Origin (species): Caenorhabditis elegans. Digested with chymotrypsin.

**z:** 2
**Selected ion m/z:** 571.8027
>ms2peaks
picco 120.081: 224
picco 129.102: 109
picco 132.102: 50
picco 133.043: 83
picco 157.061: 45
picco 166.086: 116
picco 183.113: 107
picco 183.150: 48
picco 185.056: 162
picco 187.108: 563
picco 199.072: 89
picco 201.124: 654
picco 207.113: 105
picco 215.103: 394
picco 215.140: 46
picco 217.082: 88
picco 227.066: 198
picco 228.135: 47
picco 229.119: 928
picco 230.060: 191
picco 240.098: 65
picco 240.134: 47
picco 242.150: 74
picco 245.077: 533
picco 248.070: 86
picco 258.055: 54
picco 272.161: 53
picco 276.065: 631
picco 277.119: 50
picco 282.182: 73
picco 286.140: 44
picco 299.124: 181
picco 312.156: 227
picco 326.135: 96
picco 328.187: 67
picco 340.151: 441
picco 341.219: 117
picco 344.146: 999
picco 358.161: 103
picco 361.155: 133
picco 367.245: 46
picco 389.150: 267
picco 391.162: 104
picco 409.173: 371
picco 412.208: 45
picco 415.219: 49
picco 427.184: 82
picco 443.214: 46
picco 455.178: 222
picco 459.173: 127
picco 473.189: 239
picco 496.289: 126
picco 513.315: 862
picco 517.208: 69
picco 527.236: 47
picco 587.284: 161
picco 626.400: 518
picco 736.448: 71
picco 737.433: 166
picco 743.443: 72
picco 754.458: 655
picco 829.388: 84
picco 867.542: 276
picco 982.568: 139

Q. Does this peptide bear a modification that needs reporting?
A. Yes. Modification list: carbamidomethylation on C1.

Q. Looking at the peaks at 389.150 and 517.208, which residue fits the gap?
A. The spacing comes out at 128.058. That corresponds to glutamine (Q), residue mass 128.059.

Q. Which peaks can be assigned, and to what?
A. y4 (513.315), y6 (754.458), b2 (276.065), y5 (626.400), y7 (867.542), b3 (389.150), y6-NH3 (737.433), y8 (982.568), a3 (361.155), y4-NH3 (496.289), a2 (248.070), a1 (133.043), y2-H2O (242.150), b4 (517.208), b2-H2O (258.055), int LPR (367.245)

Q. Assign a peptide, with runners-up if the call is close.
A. C(cam)DIQLPRLQ - 0.99